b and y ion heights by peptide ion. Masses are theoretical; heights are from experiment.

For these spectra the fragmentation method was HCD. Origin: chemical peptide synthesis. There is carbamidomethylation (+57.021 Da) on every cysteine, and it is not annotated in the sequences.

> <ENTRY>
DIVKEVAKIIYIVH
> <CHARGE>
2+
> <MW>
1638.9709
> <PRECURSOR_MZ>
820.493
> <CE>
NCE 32
* (156.08 100%) = y1
* (229.12 29%) = b2
* (255.15 34%) = y2
* (328.19 12%) = b3
* (368.23 5%) = y3
* (456.28 4%) = b4
* (531.29 6%) = y4
* (585.32 12%) = b5
* (636.88 3%) = b11^2
* (644.38 4%) = y5
* (656.90 8%) = y11^2
* (684.39 9%) = b6
* (706.44 3%) = y12^2
* (755.43 7%) = b7
* (757.46 3%) = y6
* (883.52 5%) = b8
* (885.56 5%) = y7
* (956.59 7%) = y8
* (996.61 10%) = b9
* (1055.66 6%) = y9
* (1109.69 5%) = b10
* (1184.70 7%) = y10
* (1272.76 5%) = b11
* (1385.84 5%) = b12

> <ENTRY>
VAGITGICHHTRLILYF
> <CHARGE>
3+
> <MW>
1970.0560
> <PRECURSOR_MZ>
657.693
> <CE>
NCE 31
* (166.09 21%) = y1
* (171.11 65%) = b2
* (228.13 53%) = b3
* (329.15 18%) = y2
* (341.22 8%) = b4
* (442.27 2%) = b5
* (600.34 3%) = y9^2
* (708.88 9%) = b13^2
* (765.41 32%) = y12^2
* (765.42 32%) = b14^2
* (815.93 80%) = y13^2
* (821.96 13%) = b15^2
* (824.50 6%) = y6
* (872.47 11%) = y14^2
* (900.98 100%) = y15^2
* (903.50 2%) = b16^2
* (925.55 12%) = y7
* (936.50 61%) = y16^2
* (1062.61 15%) = y8
* (1199.67 10%) = y9
* (1359.70 10%) = y10

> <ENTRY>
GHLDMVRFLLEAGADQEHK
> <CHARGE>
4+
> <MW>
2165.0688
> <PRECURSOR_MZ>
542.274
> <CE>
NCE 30
* (147.11 37%) = y1
* (195.09 55%) = b2
* (207.11 12%) = y3^2
* (284.17 14%) = y2
* (308.17 14%) = b3
* (328.65 8%) = y5^2
* (364.17 8%) = y6^2
* (392.68 33%) = y7^2
* (428.20 28%) = y8^2
* (478.74 38%) = b8^2
* (535.28 70%) = b9^2
* (541.27 28%) = y4
* (591.83 76%) = b10^2
* (628.31 9%) = b17^3
* (656.35 100%) = b11^2
* (691.87 37%) = b12^2
* (720.38 52%) = b13^2
* (727.34 15%) = y6
* (784.36 52%) = y7
* (855.40 29%) = y8

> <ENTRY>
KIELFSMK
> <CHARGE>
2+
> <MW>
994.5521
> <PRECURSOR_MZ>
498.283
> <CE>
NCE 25
* (147.11 24%) = y1
* (242.19 11%) = b2
* (278.15 8%) = y2
* (359.71 1%) = b6^2
* (365.19 12%) = y3
* (371.23 6%) = b3
* (425.23 1%) = b7^2
* (434.24 2%) = y7^2
* (484.31 3%) = b4
* (512.25 12%) = y4
* (625.34 18%) = y5
* (631.38 4%) = b5
* (718.41 8%) = b6
* (754.38 100%) = y6
* (849.45 14%) = b7
* (867.46 88%) = y7

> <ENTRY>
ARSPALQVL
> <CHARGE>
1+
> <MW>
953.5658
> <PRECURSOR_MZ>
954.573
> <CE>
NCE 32
* (228.15 58%) = b2
* (315.18 100%) = b3
* (596.35 41%) = b6
* (640.40 43%) = y6
* (724.41 42%) = b7
* (823.48 50%) = b8

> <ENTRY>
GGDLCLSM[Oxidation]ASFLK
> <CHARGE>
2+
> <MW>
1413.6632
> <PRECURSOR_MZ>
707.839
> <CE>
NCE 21
* (115.05 1%) = b2
* (147.11 26%) = y1
* (230.08 21%) = b3
* (260.20 20%) = y2
* (343.16 41%) = b4
* (407.27 23%) = y3
* (494.30 25%) = y4
* (503.19 42%) = b5
* (536.76 21%) = y9^2
* (565.33 17%) = y5
* (593.30 36%) = y10^2
* (616.28 43%) = b6
* (650.82 7%) = y11^2
* (679.33 2%) = y12^2
* (703.31 8%) = b7
* (712.37 21%) = y6
* (799.40 100%) = y7
* (850.34 6%) = b8
* (912.49 73%) = y8
* (921.38 11%) = b9
* (1072.52 83%) = y9
* (1155.48 7%) = b11
* (1185.60 3%) = y10
* (1268.56 15%) = b12
* (1300.63 1%) = y11

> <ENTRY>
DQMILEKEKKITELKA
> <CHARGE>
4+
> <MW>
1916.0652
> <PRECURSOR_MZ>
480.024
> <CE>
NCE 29
* (218.15 5%) = y2
* (244.09 35%) = b2
* (331.23 6%) = y3
* (375.13 5%) = b3
* (396.58 4%) = y10^3
* (401.76 4%) = y7^2
* (439.60 2%) = y11^3
* (460.28 10%) = y4
* (465.80 5%) = y8^2
* (477.29 33%) = y12^3
* (514.99 37%) = y13^3
* (530.32 2%) = y9^2
* (558.67 100%) = y14^3
* (561.32 10%) = y5
* (594.37 8%) = y10^2
* (601.35 5%) = y15^3
* (658.89 12%) = y11^2
* (674.41 4%) = y6
* (715.43 30%) = y12^2
* (771.98 10%) = y13^2

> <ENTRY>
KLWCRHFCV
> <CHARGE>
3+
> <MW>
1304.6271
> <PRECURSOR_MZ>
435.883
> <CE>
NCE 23
* (118.09 50%) = y1
* (278.12 44%) = y2
* (441.23 29%) = b6^2
* (514.77 52%) = b7^2
* (532.73 61%) = y7^2
* (589.27 100%) = y8^2
* (594.78 66%) = b8^2

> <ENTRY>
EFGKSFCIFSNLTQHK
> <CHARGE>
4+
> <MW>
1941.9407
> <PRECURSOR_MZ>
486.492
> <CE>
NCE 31
* (147.11 46%) = y1
* (284.17 39%) = y2
* (313.68 6%) = y5^2
* (370.71 10%) = y6^2
* (412.23 13%) = y3
* (414.22 38%) = y7^2
* (462.23 7%) = b4
* (487.76 100%) = y8^2
* (513.28 69%) = y4
* (544.30 23%) = y9^2
* (549.27 4%) = b5
* (556.28 16%) = y14^3
* (624.31 17%) = y10^2
* (626.36 34%) = y5
* (697.85 4%) = y11^2
* (740.40 35%) = y6
* (741.36 18%) = y12^2
* (827.44 82%) = y7
* (974.51 46%) = y8

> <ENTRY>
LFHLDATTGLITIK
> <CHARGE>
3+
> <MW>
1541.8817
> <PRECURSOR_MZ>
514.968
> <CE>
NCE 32
* (147.11 30%) = y1
* (237.67 3%) = y4^2
* (260.20 22%) = y2
* (261.16 5%) = b2
* (294.21 4%) = y5^2
* (313.67 7%) = b5^2
* (322.72 1%) = y6^2
* (349.19 3%) = b6^2
* (361.24 51%) = y3
* (373.24 6%) = y7^2
* (398.22 42%) = b3
* (399.71 2%) = b7^2
* (474.33 56%) = y4
* (511.30 10%) = b4
* (587.41 25%) = y5
* (626.33 25%) = b5
* (641.87 1%) = y12^2
* (644.43 100%) = y6
* (697.37 37%) = b6
* (715.41 2%) = y13^2
* (745.48 54%) = y7
* (798.41 13%) = b7
* (846.53 3%) = y8
* (917.57 1%) = y9
* (956.48 9%) = b9
* (1032.59 1%) = y10
* (1069.57 2%) = b10
* (1145.68 1%) = y11